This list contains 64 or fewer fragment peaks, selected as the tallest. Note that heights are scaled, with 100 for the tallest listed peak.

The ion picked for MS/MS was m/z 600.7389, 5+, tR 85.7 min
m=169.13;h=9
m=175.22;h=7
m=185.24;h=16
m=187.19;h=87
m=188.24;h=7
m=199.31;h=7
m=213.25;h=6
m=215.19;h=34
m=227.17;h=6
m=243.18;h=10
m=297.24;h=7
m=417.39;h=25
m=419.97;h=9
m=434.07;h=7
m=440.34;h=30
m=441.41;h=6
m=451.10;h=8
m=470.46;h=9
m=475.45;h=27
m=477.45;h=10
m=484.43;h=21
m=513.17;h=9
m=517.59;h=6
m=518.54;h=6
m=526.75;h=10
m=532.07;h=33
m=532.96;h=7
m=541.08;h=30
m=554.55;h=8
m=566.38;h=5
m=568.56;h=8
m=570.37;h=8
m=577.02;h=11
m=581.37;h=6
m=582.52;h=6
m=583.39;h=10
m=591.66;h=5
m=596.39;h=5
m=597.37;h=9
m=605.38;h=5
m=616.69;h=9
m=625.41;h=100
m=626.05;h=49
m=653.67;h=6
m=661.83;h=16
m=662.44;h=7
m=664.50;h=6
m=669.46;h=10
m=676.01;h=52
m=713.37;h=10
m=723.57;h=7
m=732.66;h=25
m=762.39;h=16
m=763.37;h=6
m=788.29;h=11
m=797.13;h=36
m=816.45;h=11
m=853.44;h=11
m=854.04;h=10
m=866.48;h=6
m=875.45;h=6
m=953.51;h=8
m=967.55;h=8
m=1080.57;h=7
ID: TLPAVNKGDALTLLELTPAQHFTKPPAR
Conf.: 0.99
Modifications: none; Elemental formula: C136H223N37O39; Theoretical neutral mass: 2998.6604 Da; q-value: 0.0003; Precursor neutral mass: 2998.658 Da
Matched peaks:
- 625.41: y11 2+
- 187.19: a2
- 676.01: y12 2+
- 797.13: y14 2+
- 215.19: b2
- 532.07: y14 3+ or b11-H2O 2+
- 541.08: b11 2+
- 440.34: y4
- 732.66: y13 2+
- 484.43: b10 2+
- 577.02: y10 2+
- 853.44: y15 2+
- 816.45: y7
- 669.46: y6
- 477.45: y8 2+
- 597.37: precursor-H2O 5+
- 953.51: y8
- 967.55: b10
- 175.22: y1
- 1080.57: b11
- 441.41: y4 iso1
- 596.39: b6

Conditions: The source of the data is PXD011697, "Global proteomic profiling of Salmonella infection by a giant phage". Sample conditions: organism: Salmonella enterica serovar Typhimurium; material: cells; medium: M9CA medium with glucose. The digestion used trypsin. Source instrument: Orbitrap Fusion Lumos. Low-resolution MS/MS; allow 0.5 m/z on fragment masses.